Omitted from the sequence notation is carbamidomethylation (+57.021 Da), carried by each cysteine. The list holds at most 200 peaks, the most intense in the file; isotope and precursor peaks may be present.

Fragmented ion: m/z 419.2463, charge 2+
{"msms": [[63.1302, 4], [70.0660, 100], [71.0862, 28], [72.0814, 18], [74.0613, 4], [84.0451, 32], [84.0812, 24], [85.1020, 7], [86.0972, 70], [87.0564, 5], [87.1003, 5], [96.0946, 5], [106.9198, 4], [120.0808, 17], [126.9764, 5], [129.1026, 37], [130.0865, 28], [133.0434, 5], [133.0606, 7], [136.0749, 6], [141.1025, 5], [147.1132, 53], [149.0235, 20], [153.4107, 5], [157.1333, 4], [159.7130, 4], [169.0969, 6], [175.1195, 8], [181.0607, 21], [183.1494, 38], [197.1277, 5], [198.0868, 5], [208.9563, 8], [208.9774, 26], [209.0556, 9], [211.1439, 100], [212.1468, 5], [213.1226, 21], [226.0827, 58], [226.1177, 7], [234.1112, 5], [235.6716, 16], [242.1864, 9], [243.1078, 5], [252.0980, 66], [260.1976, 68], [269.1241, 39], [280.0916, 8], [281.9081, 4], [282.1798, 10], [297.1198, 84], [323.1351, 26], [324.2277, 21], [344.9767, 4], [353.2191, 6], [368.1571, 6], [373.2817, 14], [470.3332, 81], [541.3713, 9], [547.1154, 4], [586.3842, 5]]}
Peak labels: y1 (147.1132), y2 (260.1976), y3 (373.2817), y4 (470.3332), y4^2 (235.6716), y5 (541.3713), b2 (226.0827), b3 (297.1198), b4 (368.1571), y1-H2O (129.1026), y1-NH3 (130.0865), y2-H2O (242.1864), b2-NH3 (209.0556), b3-NH3 (280.0916), a1 (84.0451), a2 (198.0868), a3 (269.1241), internal-AP-CO (141.1025), internal-AP (169.0969), internal-PL-CO (183.1494), internal-PL (211.1439), internal-APL (282.1798), internal-PLI (324.2277), internal-AAPL (353.2191), imm(P) (70.0660), imm(K-NH3) (84.0812), imm(L/I) (86.0972), imm(N) (87.0564), imm(L/I) M+1 (87.1003), internal-PL M+1 (212.1468)
First choice: [-17.0265]-QNAAPLIK
Reliability: 0.99
Modifications: cyclisation to pyroglutamate on the N-terminus
Calculated mass: 836.4756 Da
Precursor mass error: +2.9 ppm
Taxon: Felis catus
Observed mass: 836.478 Da

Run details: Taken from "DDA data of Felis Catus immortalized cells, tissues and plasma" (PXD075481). The sample analysed here came from Felis catus. Tissue homogenized in 8 M urea, reduced (TCEP), alkylated (iodoacetamide), trypsin digested, C18 cleaned; nanoLC DDA on Q Exactive HF, mostly 4 h gradients, three replicate runs per tissue. Enzyme used for proteolysis: trypsin. Fragmentation was carried out by HCD, with Q Exactive HF as the instrument.